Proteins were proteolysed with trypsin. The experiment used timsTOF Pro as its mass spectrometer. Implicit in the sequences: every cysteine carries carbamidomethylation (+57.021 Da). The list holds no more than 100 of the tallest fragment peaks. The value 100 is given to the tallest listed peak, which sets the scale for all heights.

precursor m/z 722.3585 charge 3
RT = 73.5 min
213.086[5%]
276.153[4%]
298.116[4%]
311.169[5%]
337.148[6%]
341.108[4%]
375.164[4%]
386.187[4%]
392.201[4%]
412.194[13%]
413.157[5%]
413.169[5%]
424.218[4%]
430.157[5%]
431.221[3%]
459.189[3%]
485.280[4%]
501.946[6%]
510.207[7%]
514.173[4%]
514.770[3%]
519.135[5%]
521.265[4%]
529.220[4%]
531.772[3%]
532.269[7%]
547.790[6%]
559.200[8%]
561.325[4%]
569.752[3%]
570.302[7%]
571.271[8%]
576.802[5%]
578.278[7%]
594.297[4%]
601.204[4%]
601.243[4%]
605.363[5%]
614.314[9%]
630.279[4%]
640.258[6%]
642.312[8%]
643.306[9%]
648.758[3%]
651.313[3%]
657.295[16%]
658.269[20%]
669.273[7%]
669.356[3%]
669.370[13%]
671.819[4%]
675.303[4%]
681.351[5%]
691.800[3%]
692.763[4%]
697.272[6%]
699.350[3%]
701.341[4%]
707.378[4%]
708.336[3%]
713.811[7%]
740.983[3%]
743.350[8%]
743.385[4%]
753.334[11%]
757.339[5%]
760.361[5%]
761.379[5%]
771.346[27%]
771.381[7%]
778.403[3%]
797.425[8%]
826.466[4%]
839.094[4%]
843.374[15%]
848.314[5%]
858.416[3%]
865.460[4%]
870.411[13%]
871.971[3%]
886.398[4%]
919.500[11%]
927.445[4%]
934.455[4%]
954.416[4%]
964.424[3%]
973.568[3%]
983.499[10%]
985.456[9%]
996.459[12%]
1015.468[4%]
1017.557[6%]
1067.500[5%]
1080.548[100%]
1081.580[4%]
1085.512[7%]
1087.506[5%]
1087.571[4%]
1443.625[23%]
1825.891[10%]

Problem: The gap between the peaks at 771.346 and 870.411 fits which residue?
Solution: The match is valine (V): gap 99.065, residue mass 99.068.

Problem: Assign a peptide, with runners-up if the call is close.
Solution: IVGGDEAEVGSAPWQVM(ox)LYK
Confidence: 99%

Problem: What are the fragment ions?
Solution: {"y8": 1080.548, "b8": 771.346, "y5": 669.370, "b9": 870.411, "b11-H2O": 996.459, "y7-CH4SO": 919.500, "b8-H2O": 753.334, "y7": 983.499, "a7": 614.314, "b7": 642.312, "b6": 571.271, "y6": 797.425, "y4": 570.302, "b12": 1085.512, "y8-NH3++": 532.269, "b12-H2O": 1067.500, "y5-CH4SO": 605.363, "b10": 927.445, "b5-H2O": 424.218}

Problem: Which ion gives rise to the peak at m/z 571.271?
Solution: At m/z 571.271 the ion is b6, which denotes the first 6 residues (IVGGDE), charge 1+.

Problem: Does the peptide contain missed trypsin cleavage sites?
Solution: No missed sites.